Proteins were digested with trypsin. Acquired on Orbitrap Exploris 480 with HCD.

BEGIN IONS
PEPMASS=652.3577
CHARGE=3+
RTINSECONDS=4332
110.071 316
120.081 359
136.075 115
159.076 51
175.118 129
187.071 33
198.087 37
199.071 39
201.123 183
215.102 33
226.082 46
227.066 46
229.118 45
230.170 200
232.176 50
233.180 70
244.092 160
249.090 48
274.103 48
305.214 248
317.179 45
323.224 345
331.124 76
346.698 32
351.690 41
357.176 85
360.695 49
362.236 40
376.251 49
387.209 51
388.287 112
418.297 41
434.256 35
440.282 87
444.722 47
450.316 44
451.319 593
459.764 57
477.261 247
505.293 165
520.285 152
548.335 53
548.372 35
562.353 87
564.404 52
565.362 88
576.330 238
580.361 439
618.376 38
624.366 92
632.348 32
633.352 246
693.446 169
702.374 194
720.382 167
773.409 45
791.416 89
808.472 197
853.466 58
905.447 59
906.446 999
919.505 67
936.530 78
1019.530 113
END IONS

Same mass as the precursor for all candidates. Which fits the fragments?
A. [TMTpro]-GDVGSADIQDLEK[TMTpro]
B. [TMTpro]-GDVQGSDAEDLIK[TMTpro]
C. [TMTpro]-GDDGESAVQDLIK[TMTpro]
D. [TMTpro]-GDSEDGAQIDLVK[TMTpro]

Option A, [TMTpro]-GDVGSADIQDLEK[TMTpro]. The counts of b and y ions that match are 13 for A, 5 for B, 4 for C and 3 for D.

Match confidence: 0.99
Ion assignments: y1 (451.319) | y2 (580.361) | y3 (693.446) | y4 (808.472) | y5 (936.530) | b1 (362.236) | b2 (477.261) | b3 (576.330) | b4 (633.352) | b5 (720.382) | b6 (791.416) | b7 (906.446) | b8 (1019.530) | y2-H2O (562.353) | y5-NH3 (919.505) | y5-H2O++ (459.764) | b5-H2O (702.374) | b6-H2O (773.409) | a3 (548.335) | int(SA) (159.076) | int(AD) (187.071) | int(DI-CO) (201.123) | int(DV) (215.102) | int(DI) (229.118) | int(QD) (244.092) | int(SAD) (274.103) | int(GSAD) (331.124) | int(DIQ) (357.176) | intact tag (305.214)